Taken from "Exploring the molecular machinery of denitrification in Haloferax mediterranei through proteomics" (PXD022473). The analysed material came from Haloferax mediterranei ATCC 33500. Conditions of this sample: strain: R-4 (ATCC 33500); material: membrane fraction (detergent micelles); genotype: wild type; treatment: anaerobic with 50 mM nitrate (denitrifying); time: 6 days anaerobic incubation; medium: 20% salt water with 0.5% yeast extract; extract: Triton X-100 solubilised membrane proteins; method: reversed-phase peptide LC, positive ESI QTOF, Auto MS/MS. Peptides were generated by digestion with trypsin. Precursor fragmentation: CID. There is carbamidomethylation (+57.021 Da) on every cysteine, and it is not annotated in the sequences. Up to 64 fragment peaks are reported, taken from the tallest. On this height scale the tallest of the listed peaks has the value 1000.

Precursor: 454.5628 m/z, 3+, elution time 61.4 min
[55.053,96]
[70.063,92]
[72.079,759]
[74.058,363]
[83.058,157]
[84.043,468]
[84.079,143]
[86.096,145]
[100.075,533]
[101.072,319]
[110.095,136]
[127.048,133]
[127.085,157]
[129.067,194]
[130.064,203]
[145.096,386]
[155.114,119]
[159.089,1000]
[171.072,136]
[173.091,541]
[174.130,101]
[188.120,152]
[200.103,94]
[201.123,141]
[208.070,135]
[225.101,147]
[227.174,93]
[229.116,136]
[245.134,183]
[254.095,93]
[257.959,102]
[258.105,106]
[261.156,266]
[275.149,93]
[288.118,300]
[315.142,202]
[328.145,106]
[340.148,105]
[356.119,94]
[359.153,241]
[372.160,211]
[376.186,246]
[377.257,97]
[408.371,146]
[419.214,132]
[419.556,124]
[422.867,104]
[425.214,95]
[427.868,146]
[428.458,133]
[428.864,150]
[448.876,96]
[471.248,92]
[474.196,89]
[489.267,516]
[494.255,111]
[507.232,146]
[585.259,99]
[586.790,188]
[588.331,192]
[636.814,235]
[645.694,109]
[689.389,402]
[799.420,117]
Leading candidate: ATDAWQTVLDNK, secure, 99%
Precursor mass error: +3.1 ppm | Explained intensity: 56% | Protein's organism: Haloferax mediterranei | Residues the ladder does not order: A1-T2, W5-Q6, N11-K12
Peak annotations:
[55.053,96] "unknown"
[70.063,92] "unknown"
[72.079,759] "V immonium"
[74.058,363] "unknown"
[83.058,157] "unknown"
[84.043,468] "Q-NH3 immonium"
[84.079,143] "K-NH3 immonium"
[86.096,145] "L/I immonium"
[100.075,533] "unknown"
[101.072,319] "Q immonium"
[110.095,136] "unknown"
[127.048,133] "unknown"
[127.085,157] "unknown"
[129.067,194] "unknown"
[130.064,203] "unknown"
[145.096,386] "a2"
[155.114,119] "unknown"
[159.089,1000] "W immonium"
[171.072,136] "unknown"
[173.091,541] "b2"
[174.130,101] "unknown"
[188.120,152] "unknown"
[200.103,94] "unknown"
[201.123,141] "int. TV"
[208.070,135] "unknown"
[225.101,147] "unknown"
[227.174,93] "unknown"
[229.116,136] "int. LD"
[245.134,183] "y4^2+"
[254.095,93] "unknown"
[257.959,102] "unknown"
[258.105,106] "unknown"
[261.156,266] "y2"
[275.149,93] "unknown"
[288.118,300] "b3"
[315.142,202] "int. WQ"
[328.145,106] "unknown"
[340.148,105] "unknown"
[356.119,94] "unknown"
[359.153,241] "b4"
[372.160,211] "unknown"
[376.186,246] "y3"
[377.257,97] "unknown"
[408.371,146] "unknown"
[419.214,132] "unknown"
[419.556,124] "unknown"
[422.867,104] "unknown"
[425.214,95] "unknown"
[427.868,146] "unknown"
[428.458,133] "unknown"
[428.864,150] "unknown"
[448.876,96] "unknown"
[471.248,92] "y4-H2O"
[474.196,89] "int. TDAW"
[489.267,516] "y4"
[494.255,111] "unknown"
[507.232,146] "unknown"
[585.259,99] "unknown"
[586.790,188] "y10-NH3^2+"
[588.331,192] "y5"
[636.814,235] "y11-H2O^2+"
[645.694,109] "unknown"
[689.389,402] "y6"
[799.420,117] "y7-H2O"